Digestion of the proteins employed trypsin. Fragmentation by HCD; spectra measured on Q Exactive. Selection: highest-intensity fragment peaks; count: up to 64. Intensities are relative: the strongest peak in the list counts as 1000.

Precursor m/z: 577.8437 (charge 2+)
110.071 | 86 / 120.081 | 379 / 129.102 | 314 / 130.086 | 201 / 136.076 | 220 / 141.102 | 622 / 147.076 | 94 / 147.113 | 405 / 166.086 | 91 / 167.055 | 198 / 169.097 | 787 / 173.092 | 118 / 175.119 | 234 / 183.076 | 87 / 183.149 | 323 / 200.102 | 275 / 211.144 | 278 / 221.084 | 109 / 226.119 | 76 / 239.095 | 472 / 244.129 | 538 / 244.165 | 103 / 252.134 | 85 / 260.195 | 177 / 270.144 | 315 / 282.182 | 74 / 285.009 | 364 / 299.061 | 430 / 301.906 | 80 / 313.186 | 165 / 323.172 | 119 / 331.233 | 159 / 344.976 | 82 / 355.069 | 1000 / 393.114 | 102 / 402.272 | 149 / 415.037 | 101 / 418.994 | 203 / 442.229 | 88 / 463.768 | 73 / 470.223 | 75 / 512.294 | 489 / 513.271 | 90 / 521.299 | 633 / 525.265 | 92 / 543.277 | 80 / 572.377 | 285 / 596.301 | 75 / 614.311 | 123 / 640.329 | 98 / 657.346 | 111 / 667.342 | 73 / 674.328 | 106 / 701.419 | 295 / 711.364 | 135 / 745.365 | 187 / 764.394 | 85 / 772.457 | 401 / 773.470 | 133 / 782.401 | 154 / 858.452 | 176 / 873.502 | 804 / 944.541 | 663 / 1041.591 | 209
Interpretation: IPATAEGLAAIK (99%)
Mods: none | Chemical formula: C52H91N13O16 | Precursor mass error: +1.9 ppm | Intensity explained: 47% | Backbone bonds with an ion: 11 of 11 | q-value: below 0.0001
Fragment matches: y1-H2O 129.102; y1-NH3 130.086; y1 147.113; a2 183.149; b2 211.144; internal ATA-H2O 226.119; internal ATA 244.129; internal PAT-H2O 252.134; y2 260.195; internal PAT 270.144; b3 282.182; internal GLAA 313.186; y3 331.233; y4 402.272; y10-H2O^2 463.768; internal PATAE 470.223; y11-H2O^2 512.294; y11^2 521.299; y6 572.377; b7 640.329; y7 701.419; y8 772.457; y9 873.502; y10 944.541; y11 1041.591